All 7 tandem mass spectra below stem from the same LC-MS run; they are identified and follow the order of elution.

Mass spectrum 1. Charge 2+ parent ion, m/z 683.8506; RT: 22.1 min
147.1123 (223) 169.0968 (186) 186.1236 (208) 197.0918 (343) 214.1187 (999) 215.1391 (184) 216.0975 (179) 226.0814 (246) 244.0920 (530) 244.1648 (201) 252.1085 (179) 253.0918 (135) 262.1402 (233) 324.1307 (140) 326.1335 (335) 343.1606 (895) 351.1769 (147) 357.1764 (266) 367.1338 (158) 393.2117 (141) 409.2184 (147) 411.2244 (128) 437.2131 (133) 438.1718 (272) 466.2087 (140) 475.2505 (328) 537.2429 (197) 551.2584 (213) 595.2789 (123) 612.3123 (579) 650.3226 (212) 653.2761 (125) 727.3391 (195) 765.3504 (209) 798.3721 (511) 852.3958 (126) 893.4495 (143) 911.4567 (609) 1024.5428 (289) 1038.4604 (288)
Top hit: VNEILADHNVDK
Conf.: 99%
Theoretical neutral mass: 1365.6888 Da; Mass error: -1.6 ppm; Share of listed intensity explained: 77%; Cleavages seen: 9 of 11; Source protein: 2-oxoglutarate reductase (MMYC01_200719, A0A175WFT1); Order not shown by the fragments: V1-N2, N9-V10
Interpreted peaks: 147.1123 -> y1, 262.1402 -> y2, 475.2505 -> y4, 612.3123 -> y5, 727.3391 -> y6, 798.3721 -> y7, 911.4567 -> y8, 1024.5428 -> y9, 214.1187 -> b2, 343.1606 -> b3, 595.2789 -> y5-NH3, 893.4495 -> y8-H2O, 197.0918 -> b2-NH3, 326.1335 -> b3-NH3, 186.1236 -> a2, 216.0975 -> int. NE-CO, 226.0814 -> int. NE-H2O, 244.0920 -> int. NE, 252.1085 -> int. HN, 253.0918 -> int. DH, 324.1307 -> int. ADH, 351.1769 -> int. HNV, 357.1764 -> int. NEI, 367.1338 -> int. DHN, 437.2131 -> int. LADH, 438.1718 -> int. ADHN

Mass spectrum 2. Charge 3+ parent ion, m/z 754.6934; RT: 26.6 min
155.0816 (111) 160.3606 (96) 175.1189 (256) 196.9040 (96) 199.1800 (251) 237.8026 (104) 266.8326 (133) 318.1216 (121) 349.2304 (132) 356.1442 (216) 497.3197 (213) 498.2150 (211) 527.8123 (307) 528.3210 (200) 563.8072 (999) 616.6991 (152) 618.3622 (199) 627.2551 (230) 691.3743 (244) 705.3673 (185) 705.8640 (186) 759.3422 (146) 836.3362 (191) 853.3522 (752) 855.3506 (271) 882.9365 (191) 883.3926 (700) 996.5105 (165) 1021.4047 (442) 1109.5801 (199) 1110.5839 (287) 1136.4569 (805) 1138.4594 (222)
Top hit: ILNRPGGFRDPGEPEEYC(+57.02)R
Conf.: 90%
Theoretical neutral mass: 2261.0647 Da; Mass error: -2.8 ppm; Share of listed intensity explained: 60%; Cleavages seen: 6 of 18; Source protein: Calmodulin (MMYC01_204940, A0A175W0K9); Order not shown by the fragments: I1-R4, P5-D10, P11-E13, P14-E15, Y17-C18
Interpreted peaks: 175.1189 -> y1, 498.2150 -> y3, 627.2551 -> y4, 853.3522 -> y6, 1136.4569 -> y9, 497.3197 -> b4, 563.8072 -> b10++, 705.3673 -> b13++, 882.9365 -> b16++, 318.1216 -> y2-NH3, 1021.4047 -> y8-H2O, 1109.5801 -> b10-NH3, 199.1800 -> a2, 155.0816 -> int. PG, 356.1442 -> int. EPE, 705.8640 -> b13++ M+1

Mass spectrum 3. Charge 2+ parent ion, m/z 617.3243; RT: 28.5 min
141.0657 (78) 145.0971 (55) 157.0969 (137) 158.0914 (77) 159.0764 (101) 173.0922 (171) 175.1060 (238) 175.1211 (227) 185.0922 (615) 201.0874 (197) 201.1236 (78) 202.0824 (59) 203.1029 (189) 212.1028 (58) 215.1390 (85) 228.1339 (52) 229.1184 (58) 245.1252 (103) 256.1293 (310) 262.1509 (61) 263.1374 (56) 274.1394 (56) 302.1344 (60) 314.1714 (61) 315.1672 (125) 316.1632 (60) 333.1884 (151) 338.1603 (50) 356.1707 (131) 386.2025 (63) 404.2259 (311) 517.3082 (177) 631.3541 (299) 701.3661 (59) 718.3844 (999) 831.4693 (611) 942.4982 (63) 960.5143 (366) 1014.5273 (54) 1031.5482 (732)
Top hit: TTAELSNLAASR
Conf.: 99%
Theoretical neutral mass: 1232.6361 Da; Mass error: -1.6 ppm; Share of listed intensity explained: 91%; Cleavages seen: 10 of 11; Source protein: Reticulon-like protein (MMYC01_201535, A0A175WEB2); Order not shown by the fragments: none
Interpreted peaks: 175.1211 -> y1, 262.1509 -> y2, 333.1884 -> y3, 404.2259 -> y4, 517.3082 -> y5, 631.3541 -> y6, 718.3844 -> y7, 831.4693 -> y8, 960.5143 -> y9, 1031.5482 -> y10, 203.1029 -> b2, 274.1394 -> b3, 158.0914 -> y1-NH3, 245.1252 -> y2-NH3, 316.1632 -> y3-NH3, 942.4982 -> y9-H2O, 1014.5273 -> y10-NH3, 185.0922 -> b2-H2O, 256.1293 -> b3-H2O, 175.1060 -> a2, 141.0657 -> int. AS-H2O, 145.0971 -> int. TA-CO, 159.0764 -> int. AS, 173.0922 -> int. TA, 201.0874 -> int. AE, 201.1236 -> int. LS, 202.0824 -> int. SN, 228.1339 -> int. NL, 302.1344 -> int. TAE, 314.1714 -> int. AEL, 315.1672 -> int. LSN, 386.2025 -> int. SNLA

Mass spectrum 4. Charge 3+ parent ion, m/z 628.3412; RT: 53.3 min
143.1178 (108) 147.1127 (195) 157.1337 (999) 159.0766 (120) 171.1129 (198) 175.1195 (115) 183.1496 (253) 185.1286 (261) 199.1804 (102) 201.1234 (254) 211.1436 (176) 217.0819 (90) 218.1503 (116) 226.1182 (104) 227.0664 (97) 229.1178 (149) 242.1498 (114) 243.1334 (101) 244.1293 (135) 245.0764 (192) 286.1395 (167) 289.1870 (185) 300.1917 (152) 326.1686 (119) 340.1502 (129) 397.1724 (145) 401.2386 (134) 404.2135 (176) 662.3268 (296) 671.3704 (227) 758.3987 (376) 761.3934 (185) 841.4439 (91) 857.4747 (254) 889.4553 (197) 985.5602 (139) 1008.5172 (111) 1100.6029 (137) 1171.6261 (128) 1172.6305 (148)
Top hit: AIEDLGLADKVSGPLDAAK
Conf.: 99%
Theoretical neutral mass: 1882.0048 Da; Mass error: -1.6 ppm; Share of listed intensity explained: 76%; Cleavages seen: 11 of 18; Source protein: UDP-glucose:glycoprotein glucosyltransferase (MMYC01_208617, A0A175VUN3); Order not shown by the fragments: A1-I2, E3-L7, G13-L15
Interpreted peaks: 147.1127 -> y1, 218.1503 -> y2, 289.1870 -> y3, 404.2135 -> y4, 671.3704 -> y7, 758.3987 -> y8, 857.4747 -> y9, 985.5602 -> y10, 1100.6029 -> y11, 1171.6261 -> y12, 185.1286 -> b2, 201.1234 -> y2-NH3, 841.4439 -> y17-NH3++, 157.1337 -> a2, 143.1178 -> int. LG-CO, 171.1129 -> int. LG, 183.1496 -> int. PL-CO, 211.1436 -> int. PL, 217.0819 -> int. ED-CO, 227.0664 -> int. ED-H2O, 229.1178 -> int. DL, 242.1498 -> int. GLA, 243.1334 -> int. IE, 244.1293 -> int. DK, 245.0764 -> int. ED, 286.1395 -> int. DLG, 326.1686 -> int. PLD, 1172.6305 -> y12 M+1

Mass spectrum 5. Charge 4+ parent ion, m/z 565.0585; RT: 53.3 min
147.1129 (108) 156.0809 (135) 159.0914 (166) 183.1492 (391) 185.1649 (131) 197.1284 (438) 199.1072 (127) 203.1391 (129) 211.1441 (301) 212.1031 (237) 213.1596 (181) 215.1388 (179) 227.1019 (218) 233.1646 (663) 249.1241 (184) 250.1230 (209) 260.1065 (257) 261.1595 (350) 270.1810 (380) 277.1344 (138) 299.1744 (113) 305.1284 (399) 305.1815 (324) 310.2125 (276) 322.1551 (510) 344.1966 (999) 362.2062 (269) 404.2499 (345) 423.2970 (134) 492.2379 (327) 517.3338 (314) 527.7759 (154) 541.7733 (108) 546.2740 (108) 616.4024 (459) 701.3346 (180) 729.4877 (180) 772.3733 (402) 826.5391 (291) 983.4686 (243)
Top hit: WYPEISHHAPNVPIVLVGTK
Conf.: 90%
Theoretical neutral mass: 2256.2055 Da; Mass error: -0.3 ppm; Share of listed intensity explained: 33%; Cleavages seen: 7 of 19; Source protein: Ras-related C3 botulinum toxin substrate 1 (MMYC01_202059, A0A175WB80); Order not shown by the fragments: W1-V12, G18-T19
Interpreted peaks: 147.1129 -> y1, 305.1815 -> y3, 404.2499 -> y4, 517.3338 -> y5, 616.4024 -> y6, 729.4877 -> y7, 826.5391 -> y8, 322.1551 -> a2, 270.1810 -> int. LVG, 310.2125 -> int. VPI, 423.2970 -> int. PIVL, 701.3346 -> int. PEISHH, 159.0914 -> Imm-W

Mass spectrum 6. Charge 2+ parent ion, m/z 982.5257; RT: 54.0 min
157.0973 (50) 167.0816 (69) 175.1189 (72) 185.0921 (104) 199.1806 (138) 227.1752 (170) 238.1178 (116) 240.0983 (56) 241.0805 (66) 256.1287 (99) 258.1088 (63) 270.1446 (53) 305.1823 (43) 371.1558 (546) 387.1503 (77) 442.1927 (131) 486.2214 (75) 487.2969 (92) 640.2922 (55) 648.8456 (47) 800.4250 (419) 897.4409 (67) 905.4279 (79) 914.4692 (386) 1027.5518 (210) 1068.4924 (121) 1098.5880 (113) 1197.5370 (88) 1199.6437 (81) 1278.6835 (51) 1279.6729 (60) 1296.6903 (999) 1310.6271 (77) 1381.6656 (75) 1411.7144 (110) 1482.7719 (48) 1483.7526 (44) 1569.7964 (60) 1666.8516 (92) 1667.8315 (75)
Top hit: ILAPSADPTAINPSELQAR
Conf.: 99%
Theoretical neutral mass: 1963.0375 Da; Mass error: -0.3 ppm; Share of listed intensity explained: 78%; Cleavages seen: 12 of 18; Source protein: Ribosome-associated complex subunit SSZ1 (MMYC01_204922, A0A175W4I8); Order not shown by the fragments: S5-A6, P13-E15, L16-A18
Interpreted peaks: 175.1189 -> y1, 487.2969 -> y4, 800.4250 -> y7, 914.4692 -> y8, 1027.5518 -> y9, 1098.5880 -> y10, 1199.6437 -> y11, 1296.6903 -> y12, 648.8456 -> y12++, 1411.7144 -> y13, 1569.7964 -> y15, 1666.8516 -> y16, 227.1752 -> b2, 897.4409 -> y8-NH3, 1278.6835 -> y12-H2O, 1279.6729 -> y12-NH3, 199.1806 -> a2, 157.0973 -> int. PS-CO, 167.0816 -> int. PS-H2O, 185.0921 -> int. PS, 238.1178 -> int. APS-H2O, 256.1287 -> int. APS, 270.1446 -> int. PTA, 371.1558 -> int. PSAD

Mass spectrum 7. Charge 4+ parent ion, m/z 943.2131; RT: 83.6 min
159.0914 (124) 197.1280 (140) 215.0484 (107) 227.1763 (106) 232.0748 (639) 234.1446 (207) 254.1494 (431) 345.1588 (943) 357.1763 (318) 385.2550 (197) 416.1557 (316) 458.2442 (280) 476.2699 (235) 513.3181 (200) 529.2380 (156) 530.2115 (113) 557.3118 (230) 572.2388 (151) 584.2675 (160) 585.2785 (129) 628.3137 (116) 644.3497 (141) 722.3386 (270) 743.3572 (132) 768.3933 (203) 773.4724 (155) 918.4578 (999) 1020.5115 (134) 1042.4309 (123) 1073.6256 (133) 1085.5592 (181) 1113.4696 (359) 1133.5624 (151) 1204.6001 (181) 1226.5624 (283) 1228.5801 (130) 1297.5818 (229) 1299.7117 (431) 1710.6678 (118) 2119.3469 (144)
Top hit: AC(+57.02)LIVIDGWGIPSEESPKDGDAIAAANTPVMDELSK
Conf.: 90%
Theoretical neutral mass: 3768.8226 Da; Mass error: +0.2 ppm; Share of listed intensity explained: 57%; Cleavages seen: 10 of 35; Source protein: 2,3-bisphosphoglycerate-independent phosphoglycerate mutase (MMYC01_206046, A0A175VZ47); Order not shown by the fragments: A1-C2, I6-A25, N27-T28, P29-V30, M31-D32, E33-L34, S35-K36
Interpreted peaks: 234.1446 -> y2, 476.2699 -> y4, 722.3386 -> y6, 918.4578 -> y8, 1133.5624 -> y10, 1204.6001 -> y11, 232.0748 -> b2, 345.1588 -> b3, 458.2442 -> b4, 557.3118 -> b5, 197.1280 -> int. PV, 227.1763 -> int. LI, 357.1763 -> int. GDAI, 416.1557 -> int. DGWG, 530.2115 -> int. PSEES, 572.2388 -> int. PVMDE, 584.2675 -> int. PKDGDA, 159.0914 -> Imm-W

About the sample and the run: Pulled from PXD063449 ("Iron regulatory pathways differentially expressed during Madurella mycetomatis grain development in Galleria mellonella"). Sample origin: Madurella mycetomatis. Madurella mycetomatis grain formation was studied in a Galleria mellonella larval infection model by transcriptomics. The sample: strain: MM55; material: mycelia; treatment: iron limitation; time: 7 days; medium: iron-deplete yeast nitrogen base with glucose and glutamine, pH 6.5; extract: SDS lysate, FASP tryptic digest. Proteins were subjected to digestion with trypsin. Instrument used: Q Exactive. Fragmentation used: HCD.